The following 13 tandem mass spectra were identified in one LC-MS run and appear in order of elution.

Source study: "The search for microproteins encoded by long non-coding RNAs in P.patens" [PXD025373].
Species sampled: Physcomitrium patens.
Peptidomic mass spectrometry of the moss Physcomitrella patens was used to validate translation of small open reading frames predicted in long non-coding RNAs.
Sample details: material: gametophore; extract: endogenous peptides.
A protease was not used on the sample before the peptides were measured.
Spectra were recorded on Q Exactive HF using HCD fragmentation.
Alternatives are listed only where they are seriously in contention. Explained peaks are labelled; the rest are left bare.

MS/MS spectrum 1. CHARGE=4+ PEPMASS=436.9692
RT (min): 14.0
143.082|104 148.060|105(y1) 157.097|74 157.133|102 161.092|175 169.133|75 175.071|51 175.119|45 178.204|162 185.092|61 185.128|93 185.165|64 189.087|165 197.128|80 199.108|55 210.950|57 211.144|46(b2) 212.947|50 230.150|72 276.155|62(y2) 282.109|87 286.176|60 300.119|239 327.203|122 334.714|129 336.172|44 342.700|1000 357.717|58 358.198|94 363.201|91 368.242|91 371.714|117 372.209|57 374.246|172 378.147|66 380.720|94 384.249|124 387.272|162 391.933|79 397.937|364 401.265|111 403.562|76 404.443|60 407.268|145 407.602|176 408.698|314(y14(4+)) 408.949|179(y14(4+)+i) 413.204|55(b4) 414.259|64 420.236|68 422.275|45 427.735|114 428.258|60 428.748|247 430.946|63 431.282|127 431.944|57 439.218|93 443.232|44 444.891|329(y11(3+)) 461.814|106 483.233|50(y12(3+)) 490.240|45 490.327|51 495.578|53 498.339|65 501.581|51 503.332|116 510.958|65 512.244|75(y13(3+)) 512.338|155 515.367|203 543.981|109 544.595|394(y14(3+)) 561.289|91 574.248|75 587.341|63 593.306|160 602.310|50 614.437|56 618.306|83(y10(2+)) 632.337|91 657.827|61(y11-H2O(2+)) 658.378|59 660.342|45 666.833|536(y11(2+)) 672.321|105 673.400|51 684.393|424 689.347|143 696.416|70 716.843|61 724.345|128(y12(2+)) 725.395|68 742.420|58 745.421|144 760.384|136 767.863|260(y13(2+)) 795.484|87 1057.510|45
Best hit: LPSDPAERKDMQTKE
Reliability: 0.99
PTMs: none
Bond coverage: 7 of 14
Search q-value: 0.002

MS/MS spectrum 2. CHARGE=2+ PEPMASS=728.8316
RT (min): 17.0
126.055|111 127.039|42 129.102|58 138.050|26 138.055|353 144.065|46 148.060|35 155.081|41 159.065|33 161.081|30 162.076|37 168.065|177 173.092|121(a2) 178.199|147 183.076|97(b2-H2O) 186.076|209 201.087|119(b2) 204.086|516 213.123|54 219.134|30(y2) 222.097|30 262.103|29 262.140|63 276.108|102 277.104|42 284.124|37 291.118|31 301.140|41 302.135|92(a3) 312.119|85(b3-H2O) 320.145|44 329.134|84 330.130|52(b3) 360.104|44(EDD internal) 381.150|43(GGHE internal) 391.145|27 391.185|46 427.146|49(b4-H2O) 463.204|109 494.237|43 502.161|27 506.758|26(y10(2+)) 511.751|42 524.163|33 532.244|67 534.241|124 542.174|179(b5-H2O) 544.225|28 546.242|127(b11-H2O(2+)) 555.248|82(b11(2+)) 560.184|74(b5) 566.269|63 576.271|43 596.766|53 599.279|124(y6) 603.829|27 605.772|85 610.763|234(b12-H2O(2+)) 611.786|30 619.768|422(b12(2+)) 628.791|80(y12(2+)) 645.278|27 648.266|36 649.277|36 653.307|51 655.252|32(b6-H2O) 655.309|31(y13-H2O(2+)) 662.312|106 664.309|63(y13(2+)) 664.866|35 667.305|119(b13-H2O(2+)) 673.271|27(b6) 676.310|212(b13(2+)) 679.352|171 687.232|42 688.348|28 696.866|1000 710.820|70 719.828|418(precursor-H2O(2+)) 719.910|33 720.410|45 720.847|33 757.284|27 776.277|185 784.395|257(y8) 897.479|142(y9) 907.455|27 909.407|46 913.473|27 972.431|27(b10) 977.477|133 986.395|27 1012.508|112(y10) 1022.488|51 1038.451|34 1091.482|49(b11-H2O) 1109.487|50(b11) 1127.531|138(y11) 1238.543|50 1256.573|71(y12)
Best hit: EAEDDLGKGGHELS
Reliability: 0.99
PTMs: none
Bond coverage: 11 of 13
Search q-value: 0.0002

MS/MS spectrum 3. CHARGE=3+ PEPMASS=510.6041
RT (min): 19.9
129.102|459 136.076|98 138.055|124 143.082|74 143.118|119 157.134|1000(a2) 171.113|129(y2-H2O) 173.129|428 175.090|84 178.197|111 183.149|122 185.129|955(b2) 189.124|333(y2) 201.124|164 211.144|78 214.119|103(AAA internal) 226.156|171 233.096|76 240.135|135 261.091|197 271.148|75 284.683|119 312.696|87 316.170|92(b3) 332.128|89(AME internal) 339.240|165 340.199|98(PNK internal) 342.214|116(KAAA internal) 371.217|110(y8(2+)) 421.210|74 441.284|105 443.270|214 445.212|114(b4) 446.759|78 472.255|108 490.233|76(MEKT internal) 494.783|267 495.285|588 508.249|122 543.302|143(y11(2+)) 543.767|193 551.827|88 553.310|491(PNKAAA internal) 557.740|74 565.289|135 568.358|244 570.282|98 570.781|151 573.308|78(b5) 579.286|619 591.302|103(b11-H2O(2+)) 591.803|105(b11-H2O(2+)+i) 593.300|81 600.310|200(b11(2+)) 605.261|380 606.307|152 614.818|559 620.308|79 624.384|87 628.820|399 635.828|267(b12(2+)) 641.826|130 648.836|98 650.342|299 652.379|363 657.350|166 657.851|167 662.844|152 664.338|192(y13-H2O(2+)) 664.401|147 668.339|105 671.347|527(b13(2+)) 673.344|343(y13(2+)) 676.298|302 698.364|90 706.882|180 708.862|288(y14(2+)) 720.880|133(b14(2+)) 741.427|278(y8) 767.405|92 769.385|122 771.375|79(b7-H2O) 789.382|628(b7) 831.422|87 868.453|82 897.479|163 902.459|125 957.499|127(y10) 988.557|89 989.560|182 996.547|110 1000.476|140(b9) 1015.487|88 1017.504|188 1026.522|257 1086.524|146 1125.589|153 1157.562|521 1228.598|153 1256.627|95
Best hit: LAMEKTDPNKAAAVA
Reliability: 0.99
PTMs: none
Bond coverage: 11 of 14
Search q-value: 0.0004

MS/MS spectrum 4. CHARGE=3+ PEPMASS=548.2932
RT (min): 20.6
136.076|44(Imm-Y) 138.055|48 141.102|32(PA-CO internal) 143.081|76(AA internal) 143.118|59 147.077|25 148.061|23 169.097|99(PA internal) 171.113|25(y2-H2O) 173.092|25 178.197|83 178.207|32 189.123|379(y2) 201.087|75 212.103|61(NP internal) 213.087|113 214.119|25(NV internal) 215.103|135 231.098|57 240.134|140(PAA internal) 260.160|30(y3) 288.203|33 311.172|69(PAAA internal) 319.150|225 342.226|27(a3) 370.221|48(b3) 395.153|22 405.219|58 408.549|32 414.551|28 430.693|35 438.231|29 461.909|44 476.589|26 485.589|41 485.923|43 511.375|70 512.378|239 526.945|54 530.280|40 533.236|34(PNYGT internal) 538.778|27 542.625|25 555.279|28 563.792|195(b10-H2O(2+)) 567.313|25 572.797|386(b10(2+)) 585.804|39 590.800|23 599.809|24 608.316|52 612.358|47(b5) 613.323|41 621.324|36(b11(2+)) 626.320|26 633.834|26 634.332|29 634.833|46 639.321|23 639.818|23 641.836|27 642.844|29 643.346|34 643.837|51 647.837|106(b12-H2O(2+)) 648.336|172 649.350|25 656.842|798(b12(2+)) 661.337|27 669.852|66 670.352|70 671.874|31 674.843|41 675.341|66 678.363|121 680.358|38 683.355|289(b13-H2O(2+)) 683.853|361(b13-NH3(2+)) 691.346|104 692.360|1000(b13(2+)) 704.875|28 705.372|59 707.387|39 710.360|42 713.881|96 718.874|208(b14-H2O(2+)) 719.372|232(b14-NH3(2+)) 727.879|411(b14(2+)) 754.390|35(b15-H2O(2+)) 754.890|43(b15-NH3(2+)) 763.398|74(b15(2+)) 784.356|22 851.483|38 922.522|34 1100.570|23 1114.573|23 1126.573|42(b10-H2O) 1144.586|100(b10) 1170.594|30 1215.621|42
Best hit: RNVKNPNYGTPAAAAV
Reliability: 0.99
PTMs: none
Bond coverage: 8 of 15
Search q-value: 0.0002

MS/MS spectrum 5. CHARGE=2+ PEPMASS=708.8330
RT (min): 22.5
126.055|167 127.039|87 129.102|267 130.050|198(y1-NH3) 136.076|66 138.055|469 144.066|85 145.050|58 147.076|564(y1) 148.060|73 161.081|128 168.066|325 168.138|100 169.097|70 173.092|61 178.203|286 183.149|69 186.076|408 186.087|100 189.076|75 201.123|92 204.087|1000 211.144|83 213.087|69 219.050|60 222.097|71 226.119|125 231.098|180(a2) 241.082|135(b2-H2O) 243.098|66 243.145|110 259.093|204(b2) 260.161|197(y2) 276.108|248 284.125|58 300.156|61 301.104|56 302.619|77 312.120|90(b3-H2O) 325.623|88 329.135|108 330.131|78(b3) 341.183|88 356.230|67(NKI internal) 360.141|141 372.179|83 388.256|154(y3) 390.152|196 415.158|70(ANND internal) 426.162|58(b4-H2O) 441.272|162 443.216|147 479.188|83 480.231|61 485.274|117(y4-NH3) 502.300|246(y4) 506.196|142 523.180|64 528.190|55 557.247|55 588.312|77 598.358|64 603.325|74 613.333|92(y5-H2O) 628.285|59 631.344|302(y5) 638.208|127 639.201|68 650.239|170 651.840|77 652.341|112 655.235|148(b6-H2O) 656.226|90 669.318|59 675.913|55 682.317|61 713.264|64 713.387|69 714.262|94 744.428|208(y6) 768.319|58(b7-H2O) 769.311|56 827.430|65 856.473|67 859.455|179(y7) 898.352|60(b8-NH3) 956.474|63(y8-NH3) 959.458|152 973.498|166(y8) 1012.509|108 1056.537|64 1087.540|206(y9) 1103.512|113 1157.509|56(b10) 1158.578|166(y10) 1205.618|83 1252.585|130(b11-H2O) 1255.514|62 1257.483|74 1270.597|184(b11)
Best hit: EEANNDLENKIQ
Reliability: 0.99
PTMs: none
Bond coverage: 10 of 11
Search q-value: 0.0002

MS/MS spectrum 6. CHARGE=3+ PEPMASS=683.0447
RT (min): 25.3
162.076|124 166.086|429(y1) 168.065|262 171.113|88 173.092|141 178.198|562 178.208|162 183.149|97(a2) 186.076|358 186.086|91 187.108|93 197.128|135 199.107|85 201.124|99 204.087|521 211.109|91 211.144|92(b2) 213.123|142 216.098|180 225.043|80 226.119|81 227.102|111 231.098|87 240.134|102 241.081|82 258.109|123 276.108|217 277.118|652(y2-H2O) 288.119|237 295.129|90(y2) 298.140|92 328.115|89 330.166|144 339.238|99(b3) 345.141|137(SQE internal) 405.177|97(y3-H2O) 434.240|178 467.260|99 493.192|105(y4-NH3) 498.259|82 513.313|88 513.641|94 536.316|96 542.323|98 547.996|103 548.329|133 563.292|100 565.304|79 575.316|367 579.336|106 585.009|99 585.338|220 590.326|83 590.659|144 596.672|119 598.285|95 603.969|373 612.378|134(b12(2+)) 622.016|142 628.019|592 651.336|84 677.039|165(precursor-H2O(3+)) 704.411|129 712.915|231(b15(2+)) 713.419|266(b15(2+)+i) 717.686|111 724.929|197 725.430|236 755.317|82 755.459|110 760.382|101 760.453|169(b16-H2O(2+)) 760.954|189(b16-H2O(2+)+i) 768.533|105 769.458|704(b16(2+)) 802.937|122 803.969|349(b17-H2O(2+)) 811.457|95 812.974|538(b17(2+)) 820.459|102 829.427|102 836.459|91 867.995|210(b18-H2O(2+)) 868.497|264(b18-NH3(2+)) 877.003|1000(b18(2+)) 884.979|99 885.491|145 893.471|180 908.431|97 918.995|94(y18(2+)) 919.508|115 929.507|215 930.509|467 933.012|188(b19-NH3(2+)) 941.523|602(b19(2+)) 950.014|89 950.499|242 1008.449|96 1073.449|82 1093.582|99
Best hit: LPKKTGKGGKDIGGSISQEF
Reliability: 0.90
PTMs: none
Bond coverage: 8 of 19
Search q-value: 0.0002

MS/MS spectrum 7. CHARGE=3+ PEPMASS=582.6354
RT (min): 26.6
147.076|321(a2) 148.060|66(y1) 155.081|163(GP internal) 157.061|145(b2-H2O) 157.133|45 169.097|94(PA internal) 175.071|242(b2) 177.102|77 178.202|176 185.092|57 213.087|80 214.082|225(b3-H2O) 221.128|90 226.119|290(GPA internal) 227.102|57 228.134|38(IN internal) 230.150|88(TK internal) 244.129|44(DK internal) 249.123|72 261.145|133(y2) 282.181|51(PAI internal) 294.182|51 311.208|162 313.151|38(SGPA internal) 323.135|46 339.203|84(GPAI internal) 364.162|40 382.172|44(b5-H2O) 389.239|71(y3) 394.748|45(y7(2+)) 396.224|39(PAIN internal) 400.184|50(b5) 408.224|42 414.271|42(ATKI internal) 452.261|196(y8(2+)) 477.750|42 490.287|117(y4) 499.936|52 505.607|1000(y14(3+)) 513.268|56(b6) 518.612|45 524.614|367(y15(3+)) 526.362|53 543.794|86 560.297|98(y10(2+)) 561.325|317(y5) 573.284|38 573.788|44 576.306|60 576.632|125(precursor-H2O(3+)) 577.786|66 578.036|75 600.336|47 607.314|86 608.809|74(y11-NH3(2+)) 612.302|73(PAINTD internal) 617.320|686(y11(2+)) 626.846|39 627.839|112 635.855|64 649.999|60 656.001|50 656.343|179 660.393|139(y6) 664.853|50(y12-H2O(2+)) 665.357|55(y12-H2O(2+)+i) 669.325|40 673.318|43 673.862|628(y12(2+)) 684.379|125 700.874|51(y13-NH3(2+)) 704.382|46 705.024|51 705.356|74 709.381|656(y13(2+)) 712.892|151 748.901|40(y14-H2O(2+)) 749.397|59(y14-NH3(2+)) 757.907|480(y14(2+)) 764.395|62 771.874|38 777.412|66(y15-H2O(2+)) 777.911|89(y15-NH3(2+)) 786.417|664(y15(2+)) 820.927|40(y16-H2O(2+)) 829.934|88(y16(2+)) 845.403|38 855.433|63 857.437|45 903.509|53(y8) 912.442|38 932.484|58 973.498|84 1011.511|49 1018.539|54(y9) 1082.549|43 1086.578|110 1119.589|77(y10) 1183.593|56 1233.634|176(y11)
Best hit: SSGPAINTDDKVATKIE
Reliability: 0.99
PTMs: none
Bond coverage: 16 of 16
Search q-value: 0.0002

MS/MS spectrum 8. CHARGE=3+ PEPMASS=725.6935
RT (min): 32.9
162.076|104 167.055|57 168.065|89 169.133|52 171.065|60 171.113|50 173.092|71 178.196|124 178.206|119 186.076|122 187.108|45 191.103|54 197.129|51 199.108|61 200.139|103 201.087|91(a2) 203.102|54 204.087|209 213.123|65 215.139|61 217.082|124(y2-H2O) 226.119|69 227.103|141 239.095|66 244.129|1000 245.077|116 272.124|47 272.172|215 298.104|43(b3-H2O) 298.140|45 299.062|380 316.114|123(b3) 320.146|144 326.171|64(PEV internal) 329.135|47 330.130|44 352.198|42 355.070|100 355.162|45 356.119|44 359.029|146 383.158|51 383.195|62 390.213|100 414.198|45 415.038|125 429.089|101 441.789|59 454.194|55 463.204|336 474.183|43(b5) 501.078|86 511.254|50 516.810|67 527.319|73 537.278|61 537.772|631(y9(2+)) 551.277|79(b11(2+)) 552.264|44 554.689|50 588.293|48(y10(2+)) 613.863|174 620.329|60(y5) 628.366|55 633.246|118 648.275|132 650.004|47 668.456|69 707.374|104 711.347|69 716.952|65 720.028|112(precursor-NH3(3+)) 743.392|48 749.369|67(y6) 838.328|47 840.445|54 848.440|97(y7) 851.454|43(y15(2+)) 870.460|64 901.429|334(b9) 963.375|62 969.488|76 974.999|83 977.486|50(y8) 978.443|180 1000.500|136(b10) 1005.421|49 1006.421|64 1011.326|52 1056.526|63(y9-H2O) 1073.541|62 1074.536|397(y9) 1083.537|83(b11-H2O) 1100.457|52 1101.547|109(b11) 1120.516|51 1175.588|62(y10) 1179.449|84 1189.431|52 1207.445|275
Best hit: [Acetyl]-ADSSAKIADVTPEVEKKEES
Reliability: 0.90
PTMs: acetylation on the N-terminus
Bond coverage: 9 of 19
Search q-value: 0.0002

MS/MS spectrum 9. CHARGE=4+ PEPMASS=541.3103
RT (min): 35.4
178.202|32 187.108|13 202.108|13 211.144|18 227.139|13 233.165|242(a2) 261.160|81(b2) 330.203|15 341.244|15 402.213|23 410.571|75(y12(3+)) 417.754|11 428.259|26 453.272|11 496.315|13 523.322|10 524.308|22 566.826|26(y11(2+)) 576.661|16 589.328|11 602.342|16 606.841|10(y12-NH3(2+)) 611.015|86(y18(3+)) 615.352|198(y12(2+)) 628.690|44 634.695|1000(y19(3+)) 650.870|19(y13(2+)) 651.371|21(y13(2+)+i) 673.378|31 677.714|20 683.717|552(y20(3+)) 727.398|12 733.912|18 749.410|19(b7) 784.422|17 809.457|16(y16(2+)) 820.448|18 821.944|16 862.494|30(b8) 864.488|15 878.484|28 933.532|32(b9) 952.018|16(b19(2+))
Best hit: LFAGRFGLAPSANRKSTAGLK
Reliability: 0.90
PTMs: none
Bond coverage: 9 of 20
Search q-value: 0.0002

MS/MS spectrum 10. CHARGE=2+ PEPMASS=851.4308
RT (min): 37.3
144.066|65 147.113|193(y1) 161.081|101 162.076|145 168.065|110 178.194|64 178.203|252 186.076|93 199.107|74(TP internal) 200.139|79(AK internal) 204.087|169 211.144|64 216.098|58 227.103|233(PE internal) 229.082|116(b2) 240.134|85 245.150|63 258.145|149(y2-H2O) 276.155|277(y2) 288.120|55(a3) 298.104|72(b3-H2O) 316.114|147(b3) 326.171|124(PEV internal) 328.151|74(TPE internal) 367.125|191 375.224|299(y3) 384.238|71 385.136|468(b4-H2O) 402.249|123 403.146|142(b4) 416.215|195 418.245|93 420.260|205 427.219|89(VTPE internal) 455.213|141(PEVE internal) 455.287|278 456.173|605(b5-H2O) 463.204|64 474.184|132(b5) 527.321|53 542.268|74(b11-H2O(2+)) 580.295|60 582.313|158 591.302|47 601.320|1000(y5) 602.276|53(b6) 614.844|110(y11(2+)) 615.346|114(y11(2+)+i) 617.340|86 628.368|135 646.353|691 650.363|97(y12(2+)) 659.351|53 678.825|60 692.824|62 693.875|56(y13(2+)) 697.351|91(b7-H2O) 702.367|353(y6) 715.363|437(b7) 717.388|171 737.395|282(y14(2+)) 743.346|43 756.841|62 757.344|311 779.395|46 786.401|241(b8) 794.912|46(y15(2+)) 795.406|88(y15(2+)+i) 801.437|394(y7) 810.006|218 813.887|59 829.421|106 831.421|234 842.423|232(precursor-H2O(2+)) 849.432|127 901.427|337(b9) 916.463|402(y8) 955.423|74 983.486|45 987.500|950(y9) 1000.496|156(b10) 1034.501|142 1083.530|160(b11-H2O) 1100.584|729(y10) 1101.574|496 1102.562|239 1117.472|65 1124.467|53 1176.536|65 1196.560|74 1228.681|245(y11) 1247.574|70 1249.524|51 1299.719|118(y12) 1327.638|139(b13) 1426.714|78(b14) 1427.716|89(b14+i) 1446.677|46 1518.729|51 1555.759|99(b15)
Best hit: [Acetyl]-ADSSAKIADVTPEVEK
Reliability: 0.99
PTMs: acetylation on the N-terminus
Bond coverage: 14 of 15
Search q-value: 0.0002

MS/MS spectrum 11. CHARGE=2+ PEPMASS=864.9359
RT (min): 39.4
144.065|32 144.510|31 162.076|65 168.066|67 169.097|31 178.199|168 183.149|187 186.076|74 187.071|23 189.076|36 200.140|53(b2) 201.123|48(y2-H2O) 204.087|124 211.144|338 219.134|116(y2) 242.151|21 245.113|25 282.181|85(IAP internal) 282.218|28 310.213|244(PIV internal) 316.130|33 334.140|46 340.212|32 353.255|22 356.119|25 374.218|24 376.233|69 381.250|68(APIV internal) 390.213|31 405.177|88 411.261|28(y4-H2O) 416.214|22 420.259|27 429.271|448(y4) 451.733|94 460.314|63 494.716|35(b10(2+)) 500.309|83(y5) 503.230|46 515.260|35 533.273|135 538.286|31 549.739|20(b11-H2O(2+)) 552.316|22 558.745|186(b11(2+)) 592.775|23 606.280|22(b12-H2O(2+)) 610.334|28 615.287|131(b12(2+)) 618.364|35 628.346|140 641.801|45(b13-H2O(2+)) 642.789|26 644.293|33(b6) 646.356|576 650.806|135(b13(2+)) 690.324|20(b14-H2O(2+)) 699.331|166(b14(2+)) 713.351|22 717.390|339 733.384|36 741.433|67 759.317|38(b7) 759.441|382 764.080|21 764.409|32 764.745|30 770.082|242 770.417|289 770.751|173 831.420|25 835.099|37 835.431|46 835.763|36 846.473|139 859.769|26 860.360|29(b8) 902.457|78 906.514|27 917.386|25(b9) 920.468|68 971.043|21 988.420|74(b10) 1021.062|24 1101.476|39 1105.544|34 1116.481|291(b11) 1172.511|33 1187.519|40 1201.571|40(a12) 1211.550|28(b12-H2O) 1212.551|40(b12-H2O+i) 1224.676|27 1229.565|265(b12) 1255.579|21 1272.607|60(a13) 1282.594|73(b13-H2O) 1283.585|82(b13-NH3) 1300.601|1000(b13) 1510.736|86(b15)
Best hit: KAGEEEDTGAQIAPIVT
Reliability: 0.99
PTMs: none
Bond coverage: 11 of 16
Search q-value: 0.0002

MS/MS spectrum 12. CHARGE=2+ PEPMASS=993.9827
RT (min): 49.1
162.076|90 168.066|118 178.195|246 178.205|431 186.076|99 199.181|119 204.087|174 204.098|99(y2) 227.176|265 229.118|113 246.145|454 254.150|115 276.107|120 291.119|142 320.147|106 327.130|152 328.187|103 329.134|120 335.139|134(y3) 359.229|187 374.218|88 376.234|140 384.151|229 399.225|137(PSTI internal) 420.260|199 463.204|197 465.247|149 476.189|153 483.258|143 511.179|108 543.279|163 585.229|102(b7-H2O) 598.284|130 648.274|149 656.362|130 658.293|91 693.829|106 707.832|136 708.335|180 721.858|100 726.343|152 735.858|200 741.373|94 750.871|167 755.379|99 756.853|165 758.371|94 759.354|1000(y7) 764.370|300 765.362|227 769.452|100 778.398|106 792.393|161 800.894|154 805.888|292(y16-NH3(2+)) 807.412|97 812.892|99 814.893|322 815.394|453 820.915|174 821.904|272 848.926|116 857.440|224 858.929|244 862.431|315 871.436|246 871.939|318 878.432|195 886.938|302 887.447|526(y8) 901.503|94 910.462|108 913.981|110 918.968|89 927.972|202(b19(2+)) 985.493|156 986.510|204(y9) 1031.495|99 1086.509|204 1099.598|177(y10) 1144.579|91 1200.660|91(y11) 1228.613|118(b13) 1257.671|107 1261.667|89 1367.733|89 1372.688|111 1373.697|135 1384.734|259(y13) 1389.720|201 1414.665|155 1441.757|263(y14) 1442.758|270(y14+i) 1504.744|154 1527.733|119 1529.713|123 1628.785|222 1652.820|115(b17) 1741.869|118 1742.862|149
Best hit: SNGTGEGPSTIVKPPMVMAN
Reliability: 0.99
PTMs: none
Bond coverage: 10 of 19
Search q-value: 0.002
Probable co-eluting peptide: LTGPGGDGASTTAKEADVLLN [z=2] - y2 246.15, y3 359.23, b6 483.26, b7 598.28, b9 726.34, y8 901.50, b13 1086.51, y12 1261.67, y14 1389.72, y15 1504.74, b17 1529.71, b18 1628.79, b19 1741.87

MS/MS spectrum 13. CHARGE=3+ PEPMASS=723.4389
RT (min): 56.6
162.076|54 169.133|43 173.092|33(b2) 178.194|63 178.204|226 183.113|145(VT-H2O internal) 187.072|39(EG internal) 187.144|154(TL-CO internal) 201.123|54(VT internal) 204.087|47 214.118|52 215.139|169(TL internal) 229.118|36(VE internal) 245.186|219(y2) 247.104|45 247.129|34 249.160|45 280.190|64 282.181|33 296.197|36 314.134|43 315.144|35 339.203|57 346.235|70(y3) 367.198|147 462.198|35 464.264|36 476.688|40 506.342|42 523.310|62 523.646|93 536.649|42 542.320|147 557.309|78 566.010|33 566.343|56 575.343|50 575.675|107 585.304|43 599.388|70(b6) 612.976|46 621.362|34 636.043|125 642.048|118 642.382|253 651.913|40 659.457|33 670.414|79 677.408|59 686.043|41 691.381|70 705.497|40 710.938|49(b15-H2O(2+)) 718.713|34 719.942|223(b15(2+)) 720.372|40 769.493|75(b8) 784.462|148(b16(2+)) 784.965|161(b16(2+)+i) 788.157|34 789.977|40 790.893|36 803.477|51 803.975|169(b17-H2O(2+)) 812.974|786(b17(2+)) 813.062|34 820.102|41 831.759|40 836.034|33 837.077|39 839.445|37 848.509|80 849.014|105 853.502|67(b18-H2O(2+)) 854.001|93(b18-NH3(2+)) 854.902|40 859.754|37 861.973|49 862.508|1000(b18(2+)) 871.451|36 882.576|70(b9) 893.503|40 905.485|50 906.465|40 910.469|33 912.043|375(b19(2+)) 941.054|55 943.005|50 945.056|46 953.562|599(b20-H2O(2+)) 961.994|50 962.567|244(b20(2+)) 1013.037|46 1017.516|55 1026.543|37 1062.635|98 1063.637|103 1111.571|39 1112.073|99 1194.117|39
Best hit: ATKKAVAVLKGNASVEGVVTLL
Reliability: 0.99
PTMs: none
Bond coverage: 10 of 21
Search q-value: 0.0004